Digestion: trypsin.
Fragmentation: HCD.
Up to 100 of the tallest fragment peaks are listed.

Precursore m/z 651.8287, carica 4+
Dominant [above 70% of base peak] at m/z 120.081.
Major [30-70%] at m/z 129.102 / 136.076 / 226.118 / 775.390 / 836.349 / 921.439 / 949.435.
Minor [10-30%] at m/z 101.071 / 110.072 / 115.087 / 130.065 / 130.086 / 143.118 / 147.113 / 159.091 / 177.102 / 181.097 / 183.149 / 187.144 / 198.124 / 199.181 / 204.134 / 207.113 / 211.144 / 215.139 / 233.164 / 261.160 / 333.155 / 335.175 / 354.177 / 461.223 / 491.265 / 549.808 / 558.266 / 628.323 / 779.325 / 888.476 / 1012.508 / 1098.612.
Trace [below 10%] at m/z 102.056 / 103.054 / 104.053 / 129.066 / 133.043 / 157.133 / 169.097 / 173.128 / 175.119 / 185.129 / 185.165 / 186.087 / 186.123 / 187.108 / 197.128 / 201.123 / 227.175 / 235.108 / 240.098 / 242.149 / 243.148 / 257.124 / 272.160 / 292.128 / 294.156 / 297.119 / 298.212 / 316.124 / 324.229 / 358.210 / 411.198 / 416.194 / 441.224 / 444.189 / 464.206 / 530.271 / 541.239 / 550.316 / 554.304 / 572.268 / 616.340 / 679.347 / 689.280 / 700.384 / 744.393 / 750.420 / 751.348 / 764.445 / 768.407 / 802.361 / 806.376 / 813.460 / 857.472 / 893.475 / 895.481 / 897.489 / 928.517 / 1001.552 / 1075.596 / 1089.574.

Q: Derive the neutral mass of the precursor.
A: In daltons, 2603.286, from (m/z − 1.00728) × 4.

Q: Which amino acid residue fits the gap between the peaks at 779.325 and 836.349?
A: Gap 57.024: glycine (G), residue mass 57.021.

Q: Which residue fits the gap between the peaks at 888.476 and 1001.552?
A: The peaks are 113.076 apart, matching leucine or isoleucine (L/I) with residue mass 113.084.

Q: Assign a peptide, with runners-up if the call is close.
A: FC(cam)RWEGLPQQGFPIIFHGVMGK (very strong)

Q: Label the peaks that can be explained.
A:
147.113  y1
204.134  y2
335.175  y3
491.265  y5
628.323  y6
775.390  y7
888.476  y8
1001.552  y9
1098.612  y10
549.808  y10(2+)
464.206  b3
779.325  b5
836.349  b6
949.435  b7
129.102  y1-18
130.086  y1-17
186.123  y2-18
187.108  y2-17
921.439  a7
294.156  internal-HGV
324.229  internal-PII
333.155  internal-QGF
354.177  internal-PQQ
358.210  internal-FPI
411.198  internal-PQQG
441.224  internal-FHGV
558.266  internal-PQQGF
101.071  Q immonium
102.056  E immonium
104.053  M immonium
110.072  H immonium
120.081  F immonium
133.043  C(cam) immonium
159.091  W immonium

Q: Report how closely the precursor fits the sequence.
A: Referenced to the computed m/z of 651.8305, the error is -2.8 ppm.

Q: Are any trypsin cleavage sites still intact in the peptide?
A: Yes: after R3 (1 in all).

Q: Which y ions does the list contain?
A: y1, y2, y3, y5, y6, y7, y8, y9 and y10.

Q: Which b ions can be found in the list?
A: b3, b5, b6 and b7.